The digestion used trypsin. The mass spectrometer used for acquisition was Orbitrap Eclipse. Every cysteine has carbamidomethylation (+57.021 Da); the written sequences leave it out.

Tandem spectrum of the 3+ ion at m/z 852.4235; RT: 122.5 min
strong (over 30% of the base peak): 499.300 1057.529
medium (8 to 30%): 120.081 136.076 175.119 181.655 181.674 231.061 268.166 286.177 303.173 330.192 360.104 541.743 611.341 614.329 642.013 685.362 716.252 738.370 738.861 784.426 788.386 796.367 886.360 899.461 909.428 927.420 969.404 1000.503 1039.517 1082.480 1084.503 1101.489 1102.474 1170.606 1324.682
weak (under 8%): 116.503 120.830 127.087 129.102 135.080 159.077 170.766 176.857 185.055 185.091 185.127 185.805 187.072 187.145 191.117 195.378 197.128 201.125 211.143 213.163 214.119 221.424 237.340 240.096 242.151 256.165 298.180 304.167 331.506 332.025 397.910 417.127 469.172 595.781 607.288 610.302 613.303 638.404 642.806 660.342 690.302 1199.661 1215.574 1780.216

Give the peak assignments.
y1+ +R at 175.12 | y2+ +Q at 303.17 | y4+ +PV at 499.30 | y5+ +D at 614.33 | y6+ +A at 685.36 | y7+ +V at 784.43 | y8+ +D at 899.46 | y9+ +T at 1000.50 | y10+ +G at 1057.53 | y11+ +L at 1170.61 | b2+ +DD at 231.06 | b3+ +E at 360.10 | b4+ +G at 417.13 | b8+ at 716.25 | b10+ +VA at 886.36 | y10-H2O+ at 1039.52 | y13-H2O+ at 1324.68 | b11-H2O+ at 969.40 | b12-H2O+ at 1082.48 | internal GT at 159.08 | internal LA at 185.13 | internal EG at 187.07 | internal PV at 197.13 | internal AVA at 242.15 | internal ATI-H2O at 268.17 | internal ATI at 286.18

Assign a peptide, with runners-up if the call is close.
* DDEGGGNAVATILATLGTDVADPVQR (prob. 0.99)

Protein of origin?
Putative diacyglycerol O-acyltransferase Rv3480c (Rv3480c, P9WKA7), residues 333 to 358.

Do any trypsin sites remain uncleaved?
The peptide contains none.

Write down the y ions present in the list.
y1, y2, y4, y5, y6, y7, y8, y9, y10 and y11.